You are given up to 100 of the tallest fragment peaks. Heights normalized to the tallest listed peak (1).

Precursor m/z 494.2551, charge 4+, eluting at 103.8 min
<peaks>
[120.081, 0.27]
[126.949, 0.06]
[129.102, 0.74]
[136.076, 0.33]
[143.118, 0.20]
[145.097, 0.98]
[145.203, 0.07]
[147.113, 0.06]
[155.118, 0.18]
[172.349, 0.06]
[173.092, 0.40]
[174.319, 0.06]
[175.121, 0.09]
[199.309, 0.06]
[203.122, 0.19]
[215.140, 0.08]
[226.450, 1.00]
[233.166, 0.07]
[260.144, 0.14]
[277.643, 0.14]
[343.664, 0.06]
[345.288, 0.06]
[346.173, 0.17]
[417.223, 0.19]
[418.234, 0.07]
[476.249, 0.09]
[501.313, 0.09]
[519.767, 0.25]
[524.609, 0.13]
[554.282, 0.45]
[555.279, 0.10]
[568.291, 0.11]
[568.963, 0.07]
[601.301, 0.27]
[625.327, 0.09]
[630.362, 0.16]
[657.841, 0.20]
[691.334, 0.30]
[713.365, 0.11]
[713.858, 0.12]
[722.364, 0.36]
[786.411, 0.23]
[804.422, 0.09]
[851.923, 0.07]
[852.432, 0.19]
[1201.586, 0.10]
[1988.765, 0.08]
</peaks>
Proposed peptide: TAVMKELYSFLHHQNR
Estimated probability: 99%
Elemental formula: C88H136N26O24S
Intensity explained: 59%
Bonds covered: 13 of 15
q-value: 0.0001
Protein's organism: Homo sapiens
Residues the ladder does not order: T1-A2, Q14-N15
Identified fragments:
- F immonium, 120.081
- Y immonium, 136.076
- a2, 145.097
- b2, 173.092
- y1, 175.121
- int(MK), 260.144
- y4++, 277.643
- y5++, 346.173
- y3, 417.223
- y7++, 476.249
- y8++, 519.767
- y12+++, 524.609
- y4, 554.282
- y13+++, 568.291
- y9++, 601.301
- y10++, 657.841
- y5, 691.334
- y11-H2O++, 713.365
- y11-NH3++, 713.858
- y11++, 722.364
- y12++, 786.411
- y6, 804.422
- y13++, 851.923
- y9, 1201.586

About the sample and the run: The sample was taken from Homo sapiens. Protein digestion was performed with trypsin. Measured on Orbitrap Exploris 480.